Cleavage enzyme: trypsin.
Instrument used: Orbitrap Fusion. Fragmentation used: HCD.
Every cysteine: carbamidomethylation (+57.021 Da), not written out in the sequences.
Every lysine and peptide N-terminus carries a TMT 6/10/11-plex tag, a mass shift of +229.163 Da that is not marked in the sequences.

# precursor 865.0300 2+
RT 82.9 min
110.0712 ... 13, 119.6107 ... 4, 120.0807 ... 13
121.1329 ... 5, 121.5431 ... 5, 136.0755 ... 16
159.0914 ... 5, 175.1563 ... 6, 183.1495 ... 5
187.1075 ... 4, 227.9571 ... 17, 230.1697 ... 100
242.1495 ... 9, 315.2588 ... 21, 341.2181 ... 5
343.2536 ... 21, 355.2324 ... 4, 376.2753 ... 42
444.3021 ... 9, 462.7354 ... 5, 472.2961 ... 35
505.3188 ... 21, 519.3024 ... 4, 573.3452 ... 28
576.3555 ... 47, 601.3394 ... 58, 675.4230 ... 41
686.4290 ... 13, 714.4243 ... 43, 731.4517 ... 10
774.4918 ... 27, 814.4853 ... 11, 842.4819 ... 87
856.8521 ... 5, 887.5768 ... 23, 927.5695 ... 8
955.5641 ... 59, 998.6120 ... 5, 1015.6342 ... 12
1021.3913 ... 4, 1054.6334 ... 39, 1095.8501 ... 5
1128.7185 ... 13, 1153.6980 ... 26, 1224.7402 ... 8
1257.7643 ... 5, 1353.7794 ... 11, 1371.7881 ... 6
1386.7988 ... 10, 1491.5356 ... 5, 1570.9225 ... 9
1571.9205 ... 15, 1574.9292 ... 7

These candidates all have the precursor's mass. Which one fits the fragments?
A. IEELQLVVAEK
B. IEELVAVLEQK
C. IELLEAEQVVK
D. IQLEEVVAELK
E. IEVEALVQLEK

A.

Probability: 0.99
Fragment matches: y(1)+ = 376.2753; y(2)+ = 505.3188; y(3)+ = 576.3555; y(4)+ = 675.4230; y(5)+ = 774.4918; y(6)+ = 887.5768; y(7)+ = 1015.6342; y(8)+ = 1128.7185; y(9)+ = 1257.7643; y(10)+ = 1386.7988; b(1)+ = 343.2536; b(2)+ = 472.2961; b(3)+ = 601.3394; b(4)+ = 714.4243; b(5)+ = 842.4819; b(6)+ = 955.5641; b(7)+ = 1054.6334; b(8)+ = 1153.6980; b(9)+ = 1224.7402; b(10)+ = 1353.7794; y(7)-NH3+ = 998.6120; a(1)+ = 315.2588; a(2)+ = 444.3021; a(3)+ = 573.3452; a(4)+ = 686.4290; a(5)+ = 814.4853; a(6)+ = 927.5695; internal-LQ = 242.1495; internal-QLV = 341.2181; internal-LQL = 355.2324; tag ion = 230.1697